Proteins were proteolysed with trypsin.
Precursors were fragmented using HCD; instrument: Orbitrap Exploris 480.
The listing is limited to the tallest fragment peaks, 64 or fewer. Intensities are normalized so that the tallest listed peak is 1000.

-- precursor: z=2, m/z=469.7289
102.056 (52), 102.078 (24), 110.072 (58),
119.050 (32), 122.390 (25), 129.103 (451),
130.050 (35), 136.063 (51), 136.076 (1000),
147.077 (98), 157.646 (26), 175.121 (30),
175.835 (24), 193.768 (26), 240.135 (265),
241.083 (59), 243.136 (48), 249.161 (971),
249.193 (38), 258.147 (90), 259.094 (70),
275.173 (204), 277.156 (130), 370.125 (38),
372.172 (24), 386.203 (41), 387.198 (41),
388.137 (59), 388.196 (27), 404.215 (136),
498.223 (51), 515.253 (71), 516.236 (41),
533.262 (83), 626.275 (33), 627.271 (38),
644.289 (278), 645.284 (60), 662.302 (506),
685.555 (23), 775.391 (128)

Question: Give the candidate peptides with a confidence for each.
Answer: YIEEEKQ
Assignment confidence: 99%
Next best: none found

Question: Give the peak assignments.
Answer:
immonium E: 102.06
y1-NH3: 130.05
immonium Y: 136.08
y1: 147.08
int(EE-H2O): 241.08
int(IE): 243.14
a2: 249.16
y2-NH3: 258.15
int(EE): 259.09
y2: 275.17
b2: 277.16
int(EEE-H2O): 370.13
y3-H2O: 386.20
int(EEE): 388.14
y6^2: 388.20
y3: 404.22
y4-H2O: 515.25
y4-NH3: 516.24
y4: 533.26
y5-H2O: 644.29
y5: 662.30
y6: 775.39

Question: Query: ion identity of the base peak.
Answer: The m/z 136.076 peak is immonium Y, meaning the immonium ion of tyrosine.

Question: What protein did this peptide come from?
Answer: Thioredoxin family protein (GFC01_01020, A0A6N7IMN0, Desulfofundulus thermobenzoicus), residues 74 to 80.